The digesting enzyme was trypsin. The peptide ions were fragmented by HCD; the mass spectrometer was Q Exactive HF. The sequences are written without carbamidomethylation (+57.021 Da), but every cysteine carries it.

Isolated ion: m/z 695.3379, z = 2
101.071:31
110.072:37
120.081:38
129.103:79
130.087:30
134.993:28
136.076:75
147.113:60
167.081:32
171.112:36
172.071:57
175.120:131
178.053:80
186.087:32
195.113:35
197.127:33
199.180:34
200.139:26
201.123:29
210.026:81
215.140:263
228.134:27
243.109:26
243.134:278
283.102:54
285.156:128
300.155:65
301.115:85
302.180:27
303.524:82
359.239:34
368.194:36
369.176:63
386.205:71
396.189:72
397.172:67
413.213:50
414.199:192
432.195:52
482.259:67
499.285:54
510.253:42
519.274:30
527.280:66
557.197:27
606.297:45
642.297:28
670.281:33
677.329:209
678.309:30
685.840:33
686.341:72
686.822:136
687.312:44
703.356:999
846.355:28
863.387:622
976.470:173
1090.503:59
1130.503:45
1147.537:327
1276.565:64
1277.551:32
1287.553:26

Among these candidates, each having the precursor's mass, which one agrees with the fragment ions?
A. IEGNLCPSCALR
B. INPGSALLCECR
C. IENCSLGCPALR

IEGNLCPSCALR (A). b and y ions matched: 16 for A, 3 for B and 5 for C.

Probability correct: 0.99
Peak identities: 703.356 is y6, 863.387 is y7, 1147.537 is y10, 243.134 is b2, 215.140 is a2, 414.199 is b4, 976.470 is y8, 686.822 is precursor-NH3^2+, 175.120 is y1, 285.156 is internal GNL, 301.115 is internal EGN, 396.189 is b4-H2O, 686.341 is precursor-H2O^2+, 386.205 is a4, 397.172 is b4-NH3, 527.280 is b5, 300.155 is b3, 1276.565 is y11, 1090.503 is y9, 172.071 is internal GN, 283.102 is internal EGN-H2O, 499.285 is a5, 432.195 is y7^2+, 606.297 is y5, 1130.503 is y10-NH3, 687.312 is b6, 510.253 is b5-NH3, 359.239 is y3, 670.281 is b6-NH3, 519.274 is y4, 846.355 is y7-NH3, 228.134 is internal NL, 200.139 is internal NL-CO